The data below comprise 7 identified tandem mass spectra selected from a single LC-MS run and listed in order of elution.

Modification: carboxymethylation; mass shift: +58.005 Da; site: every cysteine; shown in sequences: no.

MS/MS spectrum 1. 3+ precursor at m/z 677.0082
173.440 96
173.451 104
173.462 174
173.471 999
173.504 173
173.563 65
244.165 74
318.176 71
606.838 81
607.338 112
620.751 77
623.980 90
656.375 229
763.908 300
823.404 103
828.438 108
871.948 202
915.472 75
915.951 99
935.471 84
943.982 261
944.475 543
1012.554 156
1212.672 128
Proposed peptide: AAGSSEWQTVNNKPIQGNK 0.99
Modifications: none
Peak identities: {"763.908": "y13++", "943.982": "y17++", "656.375": "y6", "871.948": "y15++", "1012.554": "y9", "1212.672": "y11", "607.338": "y11++ iso1", "828.438": "y14++", "935.471": "y17-NH3++", "606.838": "y11++", "915.472": "y16++", "318.176": "y3"}

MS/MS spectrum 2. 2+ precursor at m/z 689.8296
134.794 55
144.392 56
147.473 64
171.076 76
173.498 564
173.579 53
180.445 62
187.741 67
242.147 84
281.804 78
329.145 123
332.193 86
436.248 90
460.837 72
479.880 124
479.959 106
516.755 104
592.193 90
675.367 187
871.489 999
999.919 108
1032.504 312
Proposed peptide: ASSTCPVTLENAK 0.90
Modifications: only the fixed ones
Peak identities: {"871.489": "y8", "1032.504": "y9", "675.367": "y6", "329.145": "b4-H2O", "516.755": "y9++", "436.248": "y8++", "332.193": "y3"}

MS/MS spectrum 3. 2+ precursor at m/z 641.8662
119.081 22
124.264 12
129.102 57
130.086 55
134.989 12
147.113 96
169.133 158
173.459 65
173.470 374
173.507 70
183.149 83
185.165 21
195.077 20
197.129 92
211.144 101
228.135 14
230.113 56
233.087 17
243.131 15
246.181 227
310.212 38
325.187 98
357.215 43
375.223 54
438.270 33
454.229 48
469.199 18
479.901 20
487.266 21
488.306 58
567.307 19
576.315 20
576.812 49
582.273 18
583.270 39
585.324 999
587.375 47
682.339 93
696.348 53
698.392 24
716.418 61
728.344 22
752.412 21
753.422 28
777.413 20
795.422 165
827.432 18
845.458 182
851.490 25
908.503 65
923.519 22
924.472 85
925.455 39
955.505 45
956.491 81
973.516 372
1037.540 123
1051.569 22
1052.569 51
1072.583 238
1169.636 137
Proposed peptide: IPVQEEVIEVK 0.99
Modifications: none | Protein: Titin (A0A480SN35) | Protein positions: 4689-4699
Peak identities: {"585.324": "y10++", "973.516": "y8", "1072.583": "y9", "246.181": "y2", "845.458": "y7", "795.422": "b7", "169.133": "int. PV-CO", "1169.636": "y10", "1037.540": "b9", "211.144": "b2", "325.187": "int. PVQ", "147.113": "y1", "682.339": "int. PVQEEV", "197.129": "int. PV", "183.149": "a2", "956.491": "y8-NH3", "908.503": "b8", "716.418": "y6", "488.306": "y4", "129.102": "y1-H2O", "130.086": "y1-NH3", "375.223": "y3", "696.348": "b6", "576.812": "y10-NH3++", "454.229": "int. PVQE", "587.375": "y5", "955.505": "y8-H2O", "357.215": "y3-H2O", "583.270": "int. PVQEE", "310.212": "b3", "438.270": "b4", "487.266": "y8++", "576.315": "y10-H2O++", "777.413": "b7-H2O", "567.307": "b5", "243.131": "int. IE", "228.135": "int. VQ"}

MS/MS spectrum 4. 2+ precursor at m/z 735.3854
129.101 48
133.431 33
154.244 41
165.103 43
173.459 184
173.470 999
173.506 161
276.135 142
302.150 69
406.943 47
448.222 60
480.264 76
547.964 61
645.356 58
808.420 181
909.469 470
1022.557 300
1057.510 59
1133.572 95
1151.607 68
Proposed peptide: ATFQLTYEEVLR 0.90
Modifications: none
Peak identities: {"909.469": "y7", "1022.557": "y8", "808.420": "y6", "1133.572": "y9-NH3", "302.150": "b3-H2O", "448.222": "b4", "645.356": "y5"}

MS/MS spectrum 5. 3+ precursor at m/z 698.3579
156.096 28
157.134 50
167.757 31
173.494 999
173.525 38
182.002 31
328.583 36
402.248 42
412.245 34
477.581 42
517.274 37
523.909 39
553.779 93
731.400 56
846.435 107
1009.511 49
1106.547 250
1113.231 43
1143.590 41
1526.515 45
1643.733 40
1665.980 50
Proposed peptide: ALSEIAGMTLPYDTLDQVR 0.90
Modifications: none
Peak identities: {"1106.547": "y9", "846.435": "y7", "553.779": "y9++", "731.400": "y6", "157.134": "a2", "1009.511": "y8", "402.248": "y3", "517.274": "y4"}

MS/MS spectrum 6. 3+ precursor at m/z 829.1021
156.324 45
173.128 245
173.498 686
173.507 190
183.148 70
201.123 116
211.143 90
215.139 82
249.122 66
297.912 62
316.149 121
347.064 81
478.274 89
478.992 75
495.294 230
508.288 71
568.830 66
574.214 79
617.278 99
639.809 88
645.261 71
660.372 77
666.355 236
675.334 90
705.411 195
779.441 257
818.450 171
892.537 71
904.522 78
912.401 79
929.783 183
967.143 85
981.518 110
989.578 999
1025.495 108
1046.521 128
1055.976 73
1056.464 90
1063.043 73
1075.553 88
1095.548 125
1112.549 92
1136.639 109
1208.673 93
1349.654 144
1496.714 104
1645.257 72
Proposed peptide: IHQVLNPSCLDAFPLLSAYVAR 0.90
Modifications: only the fixed ones
Peak identities: {"989.578": "y9", "779.441": "y7", "173.128": "int. LS-CO", "666.355": "y6", "495.294": "y9++", "705.411": "b6", "1349.654": "b12", "201.123": "int. LS", "1136.639": "y10", "1496.714": "b13", "211.143": "int. PL", "675.334": "b12++", "478.274": "b4", "639.809": "b11++", "574.214": "int. PSCLD", "892.537": "y8", "508.288": "y4", "183.148": "int. PL-CO", "568.830": "y10++"}

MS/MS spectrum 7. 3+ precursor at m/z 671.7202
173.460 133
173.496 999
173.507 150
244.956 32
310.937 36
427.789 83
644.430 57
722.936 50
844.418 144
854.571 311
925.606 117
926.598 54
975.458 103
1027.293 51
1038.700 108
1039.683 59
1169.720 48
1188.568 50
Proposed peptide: IYQDPQVMLAPLISIALK 0.90
Modifications: none
Peak identities: {"854.571": "y8", "844.418": "b7", "925.606": "y9", "1038.700": "y10", "975.458": "b8", "427.789": "y8++", "644.430": "y6", "1169.720": "y11"}

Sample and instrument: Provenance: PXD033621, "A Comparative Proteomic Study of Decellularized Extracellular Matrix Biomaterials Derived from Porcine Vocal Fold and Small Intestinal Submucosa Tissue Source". Derived from Sus scrofa. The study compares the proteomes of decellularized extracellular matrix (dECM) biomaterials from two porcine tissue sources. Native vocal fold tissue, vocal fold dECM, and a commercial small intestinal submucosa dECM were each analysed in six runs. Vocal fold dECM made by NaCl lysis, nuclease and isopropanol washes, then cryomilling. Lysates run as a single stacking gel band, reduced with DTT, alkylated with iodoacetic acid, trypsin digested. Nano-LC C18 3 h gradient, Orbitrap Fusion, HCD top speed. The sample: material: vocal fold; treatment: native (not decellularized). Enzyme: trypsin. The instrument was Orbitrap Fusion.